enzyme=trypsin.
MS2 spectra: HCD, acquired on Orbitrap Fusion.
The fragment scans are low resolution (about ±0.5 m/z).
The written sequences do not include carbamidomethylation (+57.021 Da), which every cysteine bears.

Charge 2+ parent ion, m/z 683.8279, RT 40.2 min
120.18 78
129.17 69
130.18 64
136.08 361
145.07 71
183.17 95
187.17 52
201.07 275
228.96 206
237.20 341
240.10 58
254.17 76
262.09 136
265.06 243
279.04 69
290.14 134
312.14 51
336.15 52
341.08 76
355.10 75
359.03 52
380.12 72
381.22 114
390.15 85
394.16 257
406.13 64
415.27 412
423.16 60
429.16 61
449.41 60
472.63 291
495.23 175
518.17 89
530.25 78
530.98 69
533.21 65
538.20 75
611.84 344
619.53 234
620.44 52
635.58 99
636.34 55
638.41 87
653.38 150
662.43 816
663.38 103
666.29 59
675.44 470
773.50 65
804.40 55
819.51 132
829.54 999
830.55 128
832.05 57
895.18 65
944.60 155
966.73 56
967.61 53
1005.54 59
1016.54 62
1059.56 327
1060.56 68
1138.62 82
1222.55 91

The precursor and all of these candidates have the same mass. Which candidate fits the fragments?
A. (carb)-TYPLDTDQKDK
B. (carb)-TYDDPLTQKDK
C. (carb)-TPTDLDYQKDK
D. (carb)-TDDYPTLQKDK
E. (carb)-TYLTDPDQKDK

Answer: B ((carb)-TYDDPLTQKDK). Totals of matched b and y ions: 8 for A, 16 for B, 7 for C, 10 for D and 9 for E.

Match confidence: 90%
Ion assignments: {"129.17": "y1-H2O", "136.08": "imm. Y", "145.07": "b1", "262.09": "y2", "290.14": "b2-H2O", "390.15": "y3", "415.27": "y7^2", "423.16": "b3", "518.17": "y4", "530.25": "y9^2", "538.20": "b4", "611.84": "y10^2", "619.53": "y5", "620.44": "y5 M+1", "829.54": "y7", "830.55": "y7 M+1", "944.60": "y8", "1059.56": "y9", "1060.56": "y9 M+1", "1222.55": "y10"}